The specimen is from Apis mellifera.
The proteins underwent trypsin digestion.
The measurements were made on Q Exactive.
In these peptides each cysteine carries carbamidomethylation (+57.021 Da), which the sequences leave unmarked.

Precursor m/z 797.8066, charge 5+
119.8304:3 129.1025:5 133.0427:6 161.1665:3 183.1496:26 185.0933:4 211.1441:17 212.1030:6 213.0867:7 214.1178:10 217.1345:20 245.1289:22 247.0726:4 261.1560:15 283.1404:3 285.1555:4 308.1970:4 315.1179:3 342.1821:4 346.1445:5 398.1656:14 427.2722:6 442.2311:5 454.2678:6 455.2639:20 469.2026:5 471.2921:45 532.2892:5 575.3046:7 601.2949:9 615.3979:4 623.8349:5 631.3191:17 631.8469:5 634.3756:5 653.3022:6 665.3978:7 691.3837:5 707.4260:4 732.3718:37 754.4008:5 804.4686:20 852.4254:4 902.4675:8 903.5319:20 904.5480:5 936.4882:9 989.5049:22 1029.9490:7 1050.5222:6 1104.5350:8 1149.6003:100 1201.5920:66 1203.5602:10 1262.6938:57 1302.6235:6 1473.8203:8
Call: VNAIVHGIVMDIPIPFPLPNADACQTPDSGITCPLNK
Assignment confidence: confident
Could also be: none in contention
Chemical formula: C176H282N46O53S3
Error: +0.5 ppm
Cleavages seen: 18 of 36
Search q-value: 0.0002
Protein: NPC intracellular cholesterol transporter 2 homolog a (551922, A0A7M7TFS9)
Residues: 71-107
Precursor neutral mass: 3983.997 Da
Residues the ladder does not order: V1-N2, I4-H6, M10-D11, P13-L18, P19-Q25, G30-I31, P34-L35, N36-K37
Annotated peaks:
129.1025 → y1-H2O+
133.0427 → imm C(cam)
183.1496 → IP-CO internal
185.0933 → PD-CO internal
211.1441 → IP internal
212.1030 → PN internal
213.0867 → PD internal
214.1178 → b2+
217.1345 → PF-CO internal
245.1289 → PF internal
247.0726 → MD internal
261.1560 → y2+
283.1404 → PNA internal
285.1555 → b3+
308.1970 → PIP internal
342.1821 → PFP internal
346.1445 → VMD internal
398.1656 → PNAD internal
454.2678 → y4-NH3+
455.2639 → PIPF internal
469.2026 → PNADA internal
471.2921 → y4+
575.3046 → b11++
601.2949 → y11++
631.3191 → y5+
631.8469 → b12++
634.3756 → b6+
665.3978 → PIPFPL internal
691.3837 → b7+
732.3718 → y6+
804.4686 → b8+
902.4675 → y8+
903.5319 → b9+
989.5049 → y9+
1029.9490 → y19++
1104.5350 → y10+
1149.6003 → b11+
1201.5920 → y11+
1262.6938 → b12+
1302.6235 → y12+